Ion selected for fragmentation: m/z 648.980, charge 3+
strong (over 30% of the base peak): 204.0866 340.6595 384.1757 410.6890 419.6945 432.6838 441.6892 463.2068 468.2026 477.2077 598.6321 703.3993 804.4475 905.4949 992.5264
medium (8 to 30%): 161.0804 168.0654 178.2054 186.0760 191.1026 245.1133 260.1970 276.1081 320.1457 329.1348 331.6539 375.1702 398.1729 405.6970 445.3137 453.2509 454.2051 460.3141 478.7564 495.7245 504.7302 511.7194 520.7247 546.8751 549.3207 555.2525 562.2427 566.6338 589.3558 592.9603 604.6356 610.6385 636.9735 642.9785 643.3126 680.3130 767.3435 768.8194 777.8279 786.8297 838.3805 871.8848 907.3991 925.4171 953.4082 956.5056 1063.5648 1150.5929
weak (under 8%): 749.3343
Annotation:
| m/z | ion |
|---|---|
| 260.1970 | y2 |
| 460.3141 | y4 |
| 589.3558 | y5 |
| 703.3993 | y6 |
| 804.4475 | y7 |
| 905.4949 | y8 |
| 453.2509 | y8++ |
| 992.5264 | y9 |
| 1063.5648 | y10 |
| 1150.5929 | y11 |
| 610.6385 | y17+++ |
| 680.3130 | b6 |
| 340.6595 | b6++ |
| 398.1729 | b7++ |
| 441.6892 | b8++ |
| 953.4082 | b9 |
| 477.2077 | b9++ |
| 520.7247 | b10++ |
| 786.8297 | b15++ |
| 245.1133 | b4-NH3++ |
| 331.6539 | b6-H2O++ |
| 432.6838 | b8-H2O++ |
| 468.2026 | b9-H2O++ |
| 511.7194 | b10-H2O++ |
| 562.2427 | b11-H2O++ |
| 777.8279 | b15-H2O++ |
| 925.4171 | a9 |
| 642.9785 | prec-H2O+++ |
| 643.3126 | prec-H2O+++ 13C |
Hits:
- DPRHSSDSASTTNESILK | confident
Modified residues: none
Explained intensity: 54%
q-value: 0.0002
Observed mass: 1943.918 Da

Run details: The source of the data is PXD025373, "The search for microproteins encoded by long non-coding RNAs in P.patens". Sample species: Physcomitrium patens. Conditions of this sample: material: gametophore; extract: endogenous peptides. No protease digestion was performed before the peptides were measured. Recorded with HCD fragmentation (instrument: Q Exactive HF).